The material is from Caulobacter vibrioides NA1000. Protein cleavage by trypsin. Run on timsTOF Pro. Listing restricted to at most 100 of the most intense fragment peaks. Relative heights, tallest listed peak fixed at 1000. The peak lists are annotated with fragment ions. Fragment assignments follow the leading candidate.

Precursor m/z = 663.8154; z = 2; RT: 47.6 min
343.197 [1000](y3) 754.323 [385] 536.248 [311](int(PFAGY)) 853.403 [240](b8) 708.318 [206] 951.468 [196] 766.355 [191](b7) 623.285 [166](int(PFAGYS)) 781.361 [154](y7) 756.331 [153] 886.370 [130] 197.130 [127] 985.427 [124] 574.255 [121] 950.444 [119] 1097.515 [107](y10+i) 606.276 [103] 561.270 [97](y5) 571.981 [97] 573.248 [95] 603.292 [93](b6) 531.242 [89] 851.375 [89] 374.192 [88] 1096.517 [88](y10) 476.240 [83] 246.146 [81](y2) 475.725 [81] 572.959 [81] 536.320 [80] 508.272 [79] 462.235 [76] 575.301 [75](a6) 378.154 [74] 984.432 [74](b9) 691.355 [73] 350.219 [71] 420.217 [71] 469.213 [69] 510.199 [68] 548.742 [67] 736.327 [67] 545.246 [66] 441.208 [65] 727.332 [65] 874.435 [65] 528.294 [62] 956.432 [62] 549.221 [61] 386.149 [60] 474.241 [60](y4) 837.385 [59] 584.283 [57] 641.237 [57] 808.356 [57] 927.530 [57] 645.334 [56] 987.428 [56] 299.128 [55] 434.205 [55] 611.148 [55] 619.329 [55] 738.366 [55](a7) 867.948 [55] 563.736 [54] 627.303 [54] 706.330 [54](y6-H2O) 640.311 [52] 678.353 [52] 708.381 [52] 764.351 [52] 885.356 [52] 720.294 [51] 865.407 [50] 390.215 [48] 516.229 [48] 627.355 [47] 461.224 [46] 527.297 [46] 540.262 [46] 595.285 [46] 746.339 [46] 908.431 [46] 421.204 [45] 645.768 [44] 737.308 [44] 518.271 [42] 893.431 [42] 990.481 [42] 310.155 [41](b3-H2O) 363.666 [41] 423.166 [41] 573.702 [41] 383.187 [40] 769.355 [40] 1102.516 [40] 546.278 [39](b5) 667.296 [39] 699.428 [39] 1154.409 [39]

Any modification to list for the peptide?
No, none.

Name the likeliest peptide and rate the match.
  MVPFAGYSMPVQ (secure, 99%)

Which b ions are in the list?
b5, b6, b7, b8 and b9.

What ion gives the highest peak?
m/z 343.197 represents y3, namely the last 3 residues (PVQ), charge 1+.

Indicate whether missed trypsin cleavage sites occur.
Missed cleavages: none.

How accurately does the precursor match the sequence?
The calculated m/z comes out at 663.8147, for an error of +1.1 ppm.